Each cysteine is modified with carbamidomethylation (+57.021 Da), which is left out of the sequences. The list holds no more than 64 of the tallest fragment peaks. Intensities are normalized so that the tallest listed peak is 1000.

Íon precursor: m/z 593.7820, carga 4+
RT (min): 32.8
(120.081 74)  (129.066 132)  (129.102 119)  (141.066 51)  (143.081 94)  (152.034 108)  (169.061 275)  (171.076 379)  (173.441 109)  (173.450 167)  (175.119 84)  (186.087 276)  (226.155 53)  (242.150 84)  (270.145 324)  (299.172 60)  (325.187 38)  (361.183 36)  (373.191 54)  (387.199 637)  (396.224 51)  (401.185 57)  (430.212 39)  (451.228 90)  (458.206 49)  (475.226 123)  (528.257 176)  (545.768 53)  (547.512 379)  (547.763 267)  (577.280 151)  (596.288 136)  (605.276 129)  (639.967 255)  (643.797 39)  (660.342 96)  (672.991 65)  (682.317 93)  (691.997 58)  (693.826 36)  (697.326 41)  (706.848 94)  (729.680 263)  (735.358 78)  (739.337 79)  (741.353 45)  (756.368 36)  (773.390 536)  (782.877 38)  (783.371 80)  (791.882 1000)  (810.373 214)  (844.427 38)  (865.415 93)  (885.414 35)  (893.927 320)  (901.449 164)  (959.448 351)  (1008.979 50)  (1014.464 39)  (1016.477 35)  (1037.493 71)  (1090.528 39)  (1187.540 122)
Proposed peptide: GQP[Oxidation]GVMGFP[Oxidation]GPKGNDGAP[Oxidation]GKNGER
Chance of being right: 0.90
Alternatives: n/a
Modifications: oxidation on P3, oxidation on P9 and oxidation on P18
Theoretical neutral mass: 2371.0975 Da
Precursor error: +0.6 ppm
Intensity explained: 84%
Cleavages seen: 18 of 23
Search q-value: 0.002
Source protein: Collagen alpha-1(III) chain (COL3A1, P02461)
Location: 573-596
Stretches of unproven order: G1-Q2, P11-K12, G13-N14, G19-K20, G22-E23
Marked peaks: [(175.119, "y1"), (361.183, "y3"), (475.226, "y4"), (660.342, "y6"), (773.390, "y7"), (387.199, "y7²⁺"), (844.427, "y8"), (901.449, "y9"), (451.228, "y9²⁺"), (1016.477, "y10"), (1187.540, "y12"), (706.848, "y14²⁺"), (735.358, "y15²⁺"), (791.882, "y16²⁺"), (528.257, "y16³⁺"), (865.415, "y17²⁺"), (577.280, "y17³⁺"), (893.927, "y18²⁺"), (596.288, "y18³⁺"), (959.448, "y19²⁺"), (639.967, "y19³⁺"), (1008.979, "y20²⁺"), (672.991, "y20³⁺"), (1037.493, "y21²⁺"), (691.997, "y21³⁺"), (729.680, "y22³⁺"), (547.512, "y22⁴⁺"), (186.087, "b2"), (756.368, "y7-NH3"), (782.877, "y16-H2O²⁺"), (783.371, "y16-NH3²⁺"), (169.061, "b2-NH3"), (129.066, "int. GA"), (143.081, "int. P[Oxidation]G-CO"), (171.076, "int. P[Oxidation]G"), (226.155, "int. PK"), (270.145, "int. P[Oxidation]GV"), (299.172, "int. P[Oxidation]GK"), (396.224, "int. P[Oxidation]GPK"), (401.185, "int. P[Oxidation]GVM"), (458.206, "int. P[Oxidation]GVMG"), (605.276, "int. P[Oxidation]GVMGF"), (120.081, "immonium F"), (547.763, "y22⁴⁺ 13C")]

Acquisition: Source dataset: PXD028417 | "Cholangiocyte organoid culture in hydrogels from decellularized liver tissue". Biological source: Homo sapiens. Experimental condition: run type: medium control; material: liver extracellular matrix hydrogel without cells; medium: human liver extracellular matrix hydrogel. Cleaved with trypsin. Spectra were recorded on Orbitrap Fusion using HCD fragmentation.